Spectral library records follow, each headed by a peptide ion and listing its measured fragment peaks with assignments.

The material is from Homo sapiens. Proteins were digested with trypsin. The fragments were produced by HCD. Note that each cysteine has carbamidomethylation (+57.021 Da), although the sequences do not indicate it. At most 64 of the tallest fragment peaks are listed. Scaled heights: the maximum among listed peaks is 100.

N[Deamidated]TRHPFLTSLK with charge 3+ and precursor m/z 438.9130
BEGIN PEAKS
110.072=21 <H immonium>
115.087=5
120.082=34 <F immonium>
129.103=57 <y1-H2O>
130.087=35 <y1-NH3>
136.076=15
147.114=43 <y1>
170.094=20
175.120=25
185.166=15
199.181=6
201.124=12 <internal SL>
217.135=37 <internal PF-CO>
218.097=18
226.120=13
245.130=19 <internal PF>
251.152=6
258.158=6 <internal TR>
260.198=6 <y2>
284.161=12
288.204=13
306.175=13
347.230=16 <y3>
363.690=35
367.222=6
372.225=53
373.184=40 <b3>
377.686=34 <b6++>
381.697=14
382.183=20
395.218=26 <internal TRH>
400.569=29 <y10+++>
403.247=72 <y7++>
415.254=5 <internal LTSL>
420.230=6
422.210=13
431.232=13
431.913=13
432.581=15
434.228=27 <b7++>
448.281=21 <y4>
475.747=18 <b8-H2O++>
482.249=21 <a4>
485.309=14
487.774=14
493.218=5 <b4-NH3>
510.246=100 <b4>
510.758=7
519.265=11 <b9-H2O++>
519.765=12 <b9-NH3++>
528.272=6 <b9++>
537.299=5
561.364=52 <y5>
592.322=17
609.346=6
632.378=24
658.392=6
679.376=21
703.391=15
704.397=19
708.431=49 <y6>
754.376=6 <b6>
773.405=10
805.497=5 <y7>
END PEAKS
Estimated confidence: 99%

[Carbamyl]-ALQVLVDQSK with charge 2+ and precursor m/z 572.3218
BEGIN PEAKS
101.071=42 <Q immonium>
104.053=17
110.071=11
115.050=33 <b1>
120.081=38
129.102=38 <y1-H2O>
130.087=22 <y1-NH3>
131.118=13
135.222=10
136.076=43
147.113=55 <y1>
157.134=42
166.791=16
173.055=11
175.119=25
183.113=29
185.129=33
185.165=29 <internal VL-CO>
188.073=10
195.992=10
200.140=32 <a2>
213.160=27 <internal VL>
216.097=12 <internal QS>
223.445=11
228.134=95 <b2>
229.874=10
233.037=10
234.145=38 <y2>
242.150=72 <internal LQ>
244.093=26 <internal DQ>
245.162=24
259.074=10
272.123=11
273.529=11
280.551=10
289.133=13
313.188=26
339.167=11 <b3-NH3>
343.162=15 <internal VDQ>
344.193=32 <y3-H2O>
345.177=57 <y3-NH3>
356.193=43 <b3>
362.204=27 <y3>
370.183=12
378.293=11
429.090=20
464.228=13
477.231=100 <y4>
481.053=11
552.337=10
554.312=12
558.295=16 <y5-H2O>
576.299=90 <y5>
594.441=10
600.639=11
689.384=87 <y6>
708.351=58
711.845=11
757.136=10
788.454=48 <y7>
829.539=10
859.363=10
899.490=26 <y8-NH3>
902.106=10
END PEAKS
Estimated confidence: 99%

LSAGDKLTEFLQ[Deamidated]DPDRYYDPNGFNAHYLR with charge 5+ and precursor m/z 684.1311
BEGIN PEAKS
120.081=65 <F immonium>
129.103=25
136.076=17 <Y immonium>
173.129=63 <a2>
175.120=18 <y1>
183.114=15 <b2-H2O>
201.124=43 <b2>
233.166=12
294.667=12 <y4++>
387.207=10 <y6++>
429.091=18
451.269=24 <y3>
460.740=11 <y7++>
485.272=11
489.254=15 <y8++>
572.303=12 <b6>
586.289=31 <y10-NH3++>
588.327=38 <y4>
594.801=100 <y10++>
652.316=10 <y11++>
659.366=26 <y5>
660.977=20
661.301=19
661.649=11
666.649=61 <y16+++>
704.991=17 <y17+++>
742.330=18
748.006=22 <y18+++>
748.340=44 <y18+++ iso1>
773.408=50 <y6>
785.704=15 <y19+++>
787.373=17
787.622=16
800.632=13
800.881=22
801.129=16
804.892=40
805.136=63
805.384=60
810.344=43 <internal PDRYYD>
822.392=25
822.635=31
826.649=44
826.894=98
827.142=54
829.391=12
862.434=12
915.482=31 <b9>
920.474=10 <y7>
925.360=13
949.465=17
977.497=28 <y8>
978.514=12
999.478=20 <y16++>
1000.470=26
1014.967=21
1054.412=19
1057.491=10
1058.487=30
1062.552=24 <b10>
1091.530=10
1121.495=12 <y18++>
1188.603=18 <y10>
1189.588=11
END PEAKS
Estimated confidence: 90%
Competing matches: LSAGDKLTEFLQDPDRYYDPNGFNAHYLR selected as M+1 (10%)